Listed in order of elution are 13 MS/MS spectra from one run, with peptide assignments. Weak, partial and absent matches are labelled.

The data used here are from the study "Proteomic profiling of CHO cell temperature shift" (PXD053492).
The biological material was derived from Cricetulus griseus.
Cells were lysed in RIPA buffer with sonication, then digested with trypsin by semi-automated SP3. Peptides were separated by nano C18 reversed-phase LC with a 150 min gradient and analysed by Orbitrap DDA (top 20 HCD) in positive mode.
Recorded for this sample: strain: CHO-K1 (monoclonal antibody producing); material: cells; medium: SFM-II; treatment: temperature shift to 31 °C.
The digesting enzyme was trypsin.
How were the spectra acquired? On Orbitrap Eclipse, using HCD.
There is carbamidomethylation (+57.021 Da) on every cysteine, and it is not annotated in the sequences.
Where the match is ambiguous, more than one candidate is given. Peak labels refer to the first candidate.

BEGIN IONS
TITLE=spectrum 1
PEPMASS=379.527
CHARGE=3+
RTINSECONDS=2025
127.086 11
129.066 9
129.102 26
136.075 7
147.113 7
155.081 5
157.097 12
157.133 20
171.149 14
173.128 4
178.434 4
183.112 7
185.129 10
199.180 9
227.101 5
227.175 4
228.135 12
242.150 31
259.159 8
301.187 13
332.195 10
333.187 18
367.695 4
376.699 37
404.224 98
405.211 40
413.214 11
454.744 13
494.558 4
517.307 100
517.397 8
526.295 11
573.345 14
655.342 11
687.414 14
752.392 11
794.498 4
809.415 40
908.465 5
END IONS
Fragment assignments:
* 129.07 = b2
* 129.10 = y1-H2O
* 147.11 = y1
* 301.19 = y3
* 367.70 = y8-H2O^2
* 376.70 = y8^2
* 405.21 = y9^2
* 752.39 = y8
* 809.42 = y9
Interpretation: AGQAGEAGPPGPK [0.50]

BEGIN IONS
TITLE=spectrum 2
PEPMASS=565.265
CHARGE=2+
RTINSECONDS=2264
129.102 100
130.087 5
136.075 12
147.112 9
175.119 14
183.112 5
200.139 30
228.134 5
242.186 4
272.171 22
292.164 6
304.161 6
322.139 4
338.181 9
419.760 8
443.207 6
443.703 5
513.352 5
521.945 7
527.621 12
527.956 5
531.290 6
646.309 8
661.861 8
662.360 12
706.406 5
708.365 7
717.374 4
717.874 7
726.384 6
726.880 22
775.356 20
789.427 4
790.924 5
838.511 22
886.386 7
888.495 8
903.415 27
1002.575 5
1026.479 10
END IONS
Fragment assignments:
* 136.08 = imm Y
* 175.12 = y1
* 304.16 = y2
* 708.37 = y5
Interpretation: GNSYFKEER [0.65]

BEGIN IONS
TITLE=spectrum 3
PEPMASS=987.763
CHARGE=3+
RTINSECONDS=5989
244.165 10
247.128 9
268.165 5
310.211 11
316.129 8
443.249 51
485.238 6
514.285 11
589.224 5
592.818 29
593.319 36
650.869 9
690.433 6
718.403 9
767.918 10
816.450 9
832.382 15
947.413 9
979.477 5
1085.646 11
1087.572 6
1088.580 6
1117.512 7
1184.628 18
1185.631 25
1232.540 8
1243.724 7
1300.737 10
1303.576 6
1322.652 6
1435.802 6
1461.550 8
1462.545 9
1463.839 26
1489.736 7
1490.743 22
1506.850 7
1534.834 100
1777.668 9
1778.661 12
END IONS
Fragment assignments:
* 592.82 = y10^2
* 593.32 = y10^2 M+1
* 1087.57 = y9
* 1088.58 = y9 M+1
* 1184.63 = y10
* 1185.63 = y10 M+1
* 1303.58 = y21^2
* 1461.55 = b12
* 1462.55 = b12 M+1
Interpretation: KPEDWDEEMDGEWEPPVIQNPEYK picked at isotope +1 [0.35]

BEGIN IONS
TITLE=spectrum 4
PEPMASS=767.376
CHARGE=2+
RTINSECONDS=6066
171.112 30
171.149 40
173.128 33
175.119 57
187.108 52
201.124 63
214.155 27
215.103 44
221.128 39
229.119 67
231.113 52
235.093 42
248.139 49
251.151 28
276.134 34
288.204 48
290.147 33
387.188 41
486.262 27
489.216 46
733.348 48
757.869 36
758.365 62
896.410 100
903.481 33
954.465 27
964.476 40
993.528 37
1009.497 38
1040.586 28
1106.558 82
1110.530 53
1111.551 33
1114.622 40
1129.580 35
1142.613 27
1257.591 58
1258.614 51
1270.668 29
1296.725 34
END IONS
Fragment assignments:
* 175.12 = y1
* 248.14 = a2
* 276.13 = b2
* 290.15 = y2
* 733.35 = y6
* 757.87 = precursor-H2O^2
* 758.37 = precursor-NH3^2
* 896.41 = y7
* 1009.50 = y8
* 1110.53 = y9
* 1111.55 = b9-NH3
Interpretation: QFFTLYNTLDDR picked at isotope +1 [0.99]

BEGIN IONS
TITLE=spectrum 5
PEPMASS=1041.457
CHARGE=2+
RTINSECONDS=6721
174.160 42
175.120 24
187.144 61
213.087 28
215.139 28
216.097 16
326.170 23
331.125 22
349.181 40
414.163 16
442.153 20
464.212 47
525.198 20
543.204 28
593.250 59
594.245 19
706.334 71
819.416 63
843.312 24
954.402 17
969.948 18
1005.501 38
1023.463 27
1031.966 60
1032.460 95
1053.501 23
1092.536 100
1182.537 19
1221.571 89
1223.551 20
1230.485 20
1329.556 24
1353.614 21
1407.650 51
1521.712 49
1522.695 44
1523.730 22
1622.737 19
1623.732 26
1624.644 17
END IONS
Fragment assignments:
* 175.12 = y1
* 216.10 = b2
* 331.13 = b3
* 349.18 = y3
* 442.15 = b4-NH3
* 464.21 = y4
* 543.20 = b5-NH3
* 593.25 = y5
* 706.33 = y6
* 819.42 = y7
* 843.31 = b7-NH3
* 1005.50 = y8
* 1031.97 = precursor-H2O^2
* 1032.46 = precursor-NH3^2
* 1092.54 = y9
* 1221.57 = y10
* 1407.65 = y11
* 1521.71 = y12
* 1622.74 = y13
* 1623.73 = y13 M+1
Interpretation: QSDQTNWESWLLEDSSR picked at isotope +1 [0.65]; or QSDQTN[Deamidated]WESWLLEDSSR [0.20]
A deamidated peptide is hard to tell from a heavier isotope of the unmodified one.

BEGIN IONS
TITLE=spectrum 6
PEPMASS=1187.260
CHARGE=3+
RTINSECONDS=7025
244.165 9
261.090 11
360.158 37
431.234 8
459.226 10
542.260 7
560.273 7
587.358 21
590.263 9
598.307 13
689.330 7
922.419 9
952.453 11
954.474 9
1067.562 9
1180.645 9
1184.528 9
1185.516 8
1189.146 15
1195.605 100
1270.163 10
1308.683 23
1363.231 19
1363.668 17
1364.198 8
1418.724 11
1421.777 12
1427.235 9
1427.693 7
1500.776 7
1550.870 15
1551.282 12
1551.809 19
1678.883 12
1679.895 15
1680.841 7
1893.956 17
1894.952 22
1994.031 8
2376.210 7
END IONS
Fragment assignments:
* 244.17 = y2
* 261.09 = int(ME)
* 360.16 = b3
* 431.23 = a4
* 459.23 = b4
* 542.26 = b5-H2O
* 560.27 = b5
* 587.36 = y5
* 598.31 = y11^2
* 689.33 = b6-H2O
* 1184.53 = b10
* 1195.61 = y11
* 1270.16 = y24^2
* 1308.68 = y12
* 1418.72 = y27-NH3^2
* 1421.78 = y13
* 1427.24 = y27^2
* 1500.78 = y28^2
* 1551.28 = y29^2
* 1678.88 = y16
* 1679.90 = y16 M+1
* 1894.95 = y18
* 1994.03 = y19
* 2376.21 = y23
Interpretation: VMEVTFQGEYPATLVSQ[Deamidated]GAEIIPSGTEHPVFPK [0.85]

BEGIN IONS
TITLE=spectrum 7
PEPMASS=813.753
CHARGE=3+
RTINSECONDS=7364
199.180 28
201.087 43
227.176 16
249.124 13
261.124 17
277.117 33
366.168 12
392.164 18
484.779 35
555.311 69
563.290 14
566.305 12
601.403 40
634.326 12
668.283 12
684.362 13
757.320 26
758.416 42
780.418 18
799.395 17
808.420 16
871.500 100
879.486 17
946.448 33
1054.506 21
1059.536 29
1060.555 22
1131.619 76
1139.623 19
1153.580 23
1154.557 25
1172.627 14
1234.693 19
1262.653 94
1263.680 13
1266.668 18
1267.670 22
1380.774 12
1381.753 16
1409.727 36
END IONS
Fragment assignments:
* 555.31 = y5
* 684.36 = y6
* 799.40 = y7
* 946.45 = y8
* 1054.51 = b10
* 1059.54 = y9
* 1153.58 = b11
* 1172.63 = y10
* 1266.67 = b12
* 1267.67 = y11-H2O
Interpretation: FHGILDQGEGVLIIFDEPPVDK picked at isotope +1 [0.85]

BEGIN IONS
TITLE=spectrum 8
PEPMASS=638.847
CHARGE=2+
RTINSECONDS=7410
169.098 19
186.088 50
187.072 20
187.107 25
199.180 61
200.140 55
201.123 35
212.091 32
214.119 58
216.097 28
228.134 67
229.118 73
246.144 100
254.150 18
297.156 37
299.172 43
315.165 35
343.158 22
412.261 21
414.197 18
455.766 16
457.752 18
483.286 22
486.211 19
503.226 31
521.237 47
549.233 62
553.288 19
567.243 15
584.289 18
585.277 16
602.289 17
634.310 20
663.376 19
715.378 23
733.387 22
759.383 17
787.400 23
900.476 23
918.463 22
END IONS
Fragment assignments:
* 214.12 = b2
* 228.13 = y2-H2O
* 229.12 = y2-NH3
* 246.14 = y2
* 297.16 = b3-H2O
* 299.17 = int(LAN)
* 315.17 = b3
* 602.29 = b6-H2O
* 715.38 = b7-H2O
* 733.39 = b7
* 787.40 = b8-NH3
* 918.46 = b9
Interpretation: VNTFSALANINL [0.90]

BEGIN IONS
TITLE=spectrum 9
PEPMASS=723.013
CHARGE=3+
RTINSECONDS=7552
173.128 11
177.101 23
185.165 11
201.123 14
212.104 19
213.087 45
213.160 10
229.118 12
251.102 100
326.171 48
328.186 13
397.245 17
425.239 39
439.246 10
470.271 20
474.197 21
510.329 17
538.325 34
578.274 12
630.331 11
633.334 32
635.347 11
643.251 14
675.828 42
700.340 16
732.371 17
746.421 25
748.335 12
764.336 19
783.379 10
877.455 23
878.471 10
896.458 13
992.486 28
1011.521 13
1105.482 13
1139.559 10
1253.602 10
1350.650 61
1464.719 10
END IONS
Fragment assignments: no assignments
Interpretation: unassigned

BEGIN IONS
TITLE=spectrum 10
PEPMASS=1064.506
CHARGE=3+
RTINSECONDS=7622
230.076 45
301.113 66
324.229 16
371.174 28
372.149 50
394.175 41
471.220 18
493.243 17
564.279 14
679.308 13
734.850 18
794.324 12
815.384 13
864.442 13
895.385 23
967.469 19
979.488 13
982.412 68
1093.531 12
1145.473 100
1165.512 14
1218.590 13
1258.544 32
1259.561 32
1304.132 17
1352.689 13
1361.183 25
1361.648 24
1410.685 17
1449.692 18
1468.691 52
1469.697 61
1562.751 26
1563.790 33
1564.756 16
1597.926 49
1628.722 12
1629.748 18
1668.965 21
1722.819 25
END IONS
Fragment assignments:
* 230.08 = b2
* 301.11 = b3
* 324.23 = int(PLL)
* 371.17 = int(ICP)
* 372.15 = b4
* 394.18 = y3
* 471.22 = b5
* 493.24 = y4
* 564.28 = y5
* 679.31 = y6
* 734.85 = y13^2
* 794.32 = y7
* 895.39 = y8
* 982.41 = y9
* 1093.53 = b11
* 1145.47 = y10
* 1258.54 = y11
* 1449.69 = b14
* 1468.69 = y13
* 1469.70 = y13 M+1
* 1628.72 = y14
* 1722.82 = b16
Interpretation: DNAAVDGISLHLQDICPLLYSTDDAVCSK picked at isotope +1 [0.90]

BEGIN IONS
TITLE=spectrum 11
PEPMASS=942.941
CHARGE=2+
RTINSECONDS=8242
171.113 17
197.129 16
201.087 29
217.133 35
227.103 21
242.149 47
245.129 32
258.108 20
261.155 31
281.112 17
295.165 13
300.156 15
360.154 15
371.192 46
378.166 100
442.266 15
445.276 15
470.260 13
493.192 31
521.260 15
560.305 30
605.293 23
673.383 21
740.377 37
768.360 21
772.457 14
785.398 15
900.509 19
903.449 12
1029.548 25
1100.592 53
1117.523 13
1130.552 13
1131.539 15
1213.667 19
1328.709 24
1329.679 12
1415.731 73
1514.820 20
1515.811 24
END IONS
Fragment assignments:
* 281.11 = y2
* 360.15 = y3-H2O
* 371.19 = int(IQE)
* 378.17 = y3
* 493.19 = y4
* 605.29 = b5
* 768.36 = b6
Interpretation: SFIQEYPVVSIEDPFD [0.85]

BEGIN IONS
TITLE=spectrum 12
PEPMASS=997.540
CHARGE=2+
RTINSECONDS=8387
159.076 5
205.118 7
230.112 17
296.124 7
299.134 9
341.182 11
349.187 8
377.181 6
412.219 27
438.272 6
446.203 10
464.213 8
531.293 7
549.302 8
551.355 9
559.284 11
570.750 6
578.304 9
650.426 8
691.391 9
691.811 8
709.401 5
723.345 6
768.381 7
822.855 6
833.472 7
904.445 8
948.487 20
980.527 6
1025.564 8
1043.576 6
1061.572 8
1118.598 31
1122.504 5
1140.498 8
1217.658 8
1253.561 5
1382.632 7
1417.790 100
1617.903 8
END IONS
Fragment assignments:
* 159.08 = b2
* 230.11 = b3
* 349.19 = a4
* 377.18 = b4
* 438.27 = int(PVIQ)
* 446.20 = b5-H2O
* 464.21 = b5
* 551.36 = int(PVIQI)
* 559.28 = b6-H2O
* 650.43 = int(PVIQIV)
* 709.40 = y12^2
* 768.38 = y6
* 980.53 = y8
* 1417.79 = y12
* 1617.90 = y14
Interpretation: TGAFSIPVIQIVYETLKD [0.90]

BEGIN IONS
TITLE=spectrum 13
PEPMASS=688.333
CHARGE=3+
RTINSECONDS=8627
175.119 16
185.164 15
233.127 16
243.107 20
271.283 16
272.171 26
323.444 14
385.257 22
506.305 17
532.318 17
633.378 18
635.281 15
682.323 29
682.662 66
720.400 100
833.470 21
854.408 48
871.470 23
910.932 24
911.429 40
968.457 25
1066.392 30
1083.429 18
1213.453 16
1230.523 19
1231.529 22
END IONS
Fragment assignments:
* 175.12 = y1
* 243.11 = b2
* 272.17 = y2
* 385.26 = y3
* 532.32 = y4
* 633.38 = y5
* 682.32 = precursor-H2O^3
* 682.66 = precursor-NH3^3
* 720.40 = y6
* 854.41 = y14^2
* 910.93 = y15^2
* 911.43 = y15^2 M+1
* 1066.39 = b9-NH3
* 1083.43 = b9
* 1213.45 = b10-NH3
* 1230.52 = b10
* 1231.53 = b10 M+1
Interpretation: QNLFQEADDFLSTFLPR + a sodium ion in place of a proton (+21.982 Da) (site open) [0.90]